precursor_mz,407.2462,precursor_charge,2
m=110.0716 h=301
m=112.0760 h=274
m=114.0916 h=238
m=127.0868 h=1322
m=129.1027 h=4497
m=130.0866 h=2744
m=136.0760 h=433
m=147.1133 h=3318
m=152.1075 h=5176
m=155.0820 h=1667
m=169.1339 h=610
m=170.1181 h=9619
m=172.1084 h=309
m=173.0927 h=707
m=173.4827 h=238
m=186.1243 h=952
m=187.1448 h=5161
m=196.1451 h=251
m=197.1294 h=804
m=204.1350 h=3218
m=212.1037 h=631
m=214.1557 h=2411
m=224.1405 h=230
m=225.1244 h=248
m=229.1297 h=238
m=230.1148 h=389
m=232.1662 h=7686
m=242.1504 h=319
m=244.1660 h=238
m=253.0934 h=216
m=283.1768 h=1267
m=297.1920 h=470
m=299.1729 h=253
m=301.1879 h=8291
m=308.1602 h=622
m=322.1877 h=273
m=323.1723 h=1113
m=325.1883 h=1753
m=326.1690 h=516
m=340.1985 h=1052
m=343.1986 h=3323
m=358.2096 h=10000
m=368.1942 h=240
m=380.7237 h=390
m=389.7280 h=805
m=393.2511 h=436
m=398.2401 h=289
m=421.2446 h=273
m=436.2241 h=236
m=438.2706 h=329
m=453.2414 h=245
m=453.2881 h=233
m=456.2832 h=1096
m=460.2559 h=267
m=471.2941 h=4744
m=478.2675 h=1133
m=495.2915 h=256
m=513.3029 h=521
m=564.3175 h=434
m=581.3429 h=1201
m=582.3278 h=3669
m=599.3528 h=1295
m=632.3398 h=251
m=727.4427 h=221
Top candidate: K[hydroxyisobutyryl]QLGPGK
Estimated confidence: 0.90
Modified residues: hydroxyisobutyrylation on K1
Matched intensity: 64%
Backbone bonds with an ion: 6 of 6
Protein match: Excitatory amino acid transporter 2 (Slc1a2, P43006)
Taxon: Mus musculus
Residues the ladder does not order: none
Assignments: 147.1133: y1, 204.1350: y2, 301.1879: y3, 358.2096: y4, 471.2941: y5, 599.3528: y6, 343.1986: b2, 456.2832: b3, 513.3029: b4, 129.1027: y1-18, 130.0866: y1-17, 186.1243: y2-18, 283.1768: y3-18, 340.1985: y4-18, 582.3278: y6-17, 325.1883: b2-18, 326.1690: b2-17, 438.2706: b3-18, 495.2915: b4-18, 187.1448: a1, 398.2401: parent-18^2+, 127.0868: GP-28 internal, 155.0820: GP internal, 212.1037: GPG internal, 214.1557: QL-28 internal, 242.1504: QL internal, 299.1729: QLG internal

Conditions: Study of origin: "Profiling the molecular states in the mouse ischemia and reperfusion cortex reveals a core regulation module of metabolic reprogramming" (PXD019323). Source species: Mus musculus. Enzyme: trypsin. Fragmentation by HCD; spectra measured on Q Exactive Plus.